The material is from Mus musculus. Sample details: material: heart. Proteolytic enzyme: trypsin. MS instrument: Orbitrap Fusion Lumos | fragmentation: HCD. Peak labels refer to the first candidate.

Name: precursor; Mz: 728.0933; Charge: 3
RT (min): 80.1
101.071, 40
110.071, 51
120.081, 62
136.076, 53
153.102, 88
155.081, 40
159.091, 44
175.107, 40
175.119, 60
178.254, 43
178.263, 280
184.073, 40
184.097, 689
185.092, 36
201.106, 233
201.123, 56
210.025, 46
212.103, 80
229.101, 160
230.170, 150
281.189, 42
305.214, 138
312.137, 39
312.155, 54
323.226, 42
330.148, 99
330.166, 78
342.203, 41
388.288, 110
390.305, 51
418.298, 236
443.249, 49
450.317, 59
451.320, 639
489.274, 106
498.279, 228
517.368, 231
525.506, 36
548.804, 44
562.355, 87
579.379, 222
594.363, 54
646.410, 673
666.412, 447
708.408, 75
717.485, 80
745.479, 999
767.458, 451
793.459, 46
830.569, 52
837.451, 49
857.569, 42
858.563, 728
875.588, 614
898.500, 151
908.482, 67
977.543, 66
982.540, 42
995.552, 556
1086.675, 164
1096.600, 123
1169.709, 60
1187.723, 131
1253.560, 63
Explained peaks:
- y1+, 451.320
- y2+, 579.379
- y3+, 666.412
- y4+, 767.458
- y5+, 898.500
- y6+, 995.552
- y6++, 498.279
- y7+, 1096.600
- y7++, 548.804
- b1+, 418.298
- b2+, 517.368
- b3+, 646.410
- b4+, 745.479
- b5+, 858.563
- b6+, 1086.675
- b7+, 1187.723
- b7++, 594.363
- b9++, 708.408
- y2-NH3+, 562.355
- y6-H2O+, 977.543
- y6-H2O++, 489.274
- b7-H2O+, 1169.709
- a1+, 390.305
- a4+, 717.485
- a5+, 830.569
- internal PM-CO, 201.106
- internal PM, 229.101
- internal TPM-H2O, 312.137
- internal K[Succinyl]T-H2O, 312.155
- internal TPM, 330.148
- internal K[Succinyl]T, 330.166
- internal IK[Succinyl], 342.203
- internal IK[Succinyl]T, 443.249
- imm Q, 101.071
- tag ion, 305.214
Sequence: [TMTpro]-LVEVIK[Succinyl]TPMTSQK[TMTpro] 90%
Modified residues: a TMTpro tag on the N-terminus, succinylation on K6 and a TMTpro tag on K13
Molecular formula: C85[13C]14H170N18[15N]4O29S
Mass error: +0.2 ppm
Matched intensity: 71%
Bonds covered: 12 of 12
Residues whose order the peaks leave open: none